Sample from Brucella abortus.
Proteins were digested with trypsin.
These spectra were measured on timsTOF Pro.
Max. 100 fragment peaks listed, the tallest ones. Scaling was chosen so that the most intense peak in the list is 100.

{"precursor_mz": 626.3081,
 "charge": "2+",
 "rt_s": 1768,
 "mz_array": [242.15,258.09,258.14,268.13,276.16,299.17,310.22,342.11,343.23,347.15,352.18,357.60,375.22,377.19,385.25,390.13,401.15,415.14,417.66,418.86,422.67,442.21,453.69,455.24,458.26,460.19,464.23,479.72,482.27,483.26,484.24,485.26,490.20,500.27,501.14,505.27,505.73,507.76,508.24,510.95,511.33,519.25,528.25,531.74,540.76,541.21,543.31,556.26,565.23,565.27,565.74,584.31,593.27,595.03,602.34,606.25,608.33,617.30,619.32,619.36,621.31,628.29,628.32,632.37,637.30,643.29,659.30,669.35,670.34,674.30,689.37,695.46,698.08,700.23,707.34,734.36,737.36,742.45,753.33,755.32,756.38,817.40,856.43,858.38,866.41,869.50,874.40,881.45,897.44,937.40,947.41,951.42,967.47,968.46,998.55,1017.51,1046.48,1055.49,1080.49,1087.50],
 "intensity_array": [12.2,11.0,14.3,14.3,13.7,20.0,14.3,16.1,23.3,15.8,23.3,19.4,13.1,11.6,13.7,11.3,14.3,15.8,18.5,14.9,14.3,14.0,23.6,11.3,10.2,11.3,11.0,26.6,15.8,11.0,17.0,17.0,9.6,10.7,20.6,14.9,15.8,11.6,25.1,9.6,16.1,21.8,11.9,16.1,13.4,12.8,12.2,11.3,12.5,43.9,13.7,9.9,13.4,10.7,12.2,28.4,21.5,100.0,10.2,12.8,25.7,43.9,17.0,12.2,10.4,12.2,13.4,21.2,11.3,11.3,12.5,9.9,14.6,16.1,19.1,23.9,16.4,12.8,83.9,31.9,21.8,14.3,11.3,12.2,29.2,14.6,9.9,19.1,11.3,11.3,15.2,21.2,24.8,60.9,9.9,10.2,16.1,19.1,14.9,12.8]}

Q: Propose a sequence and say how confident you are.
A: QGVTLGMGMTEK
Confidence: near certain, 99%

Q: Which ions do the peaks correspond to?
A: [(617.30, "prec-H2O^2+"), (753.33, "y7"), (565.27, "y5"), (866.41, "y8"), (508.24, "y4"), (967.47, "y9"), (669.35, "b7-H2O"), (484.24, "y9^2+"), (482.27, "b5-NH3"), (258.14, "y2-H2O"), (268.13, "b3-NH3"), (276.16, "y2"), (1087.50, "b11-H2O"), (858.38, "b9-NH3"), (670.34, "b7-NH3")]

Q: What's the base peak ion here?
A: The peak at m/z 617.30 is assigned to prec-H2O^2+, which represents the whole peptide after loss of water.

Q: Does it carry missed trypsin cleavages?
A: Missed sites: 0.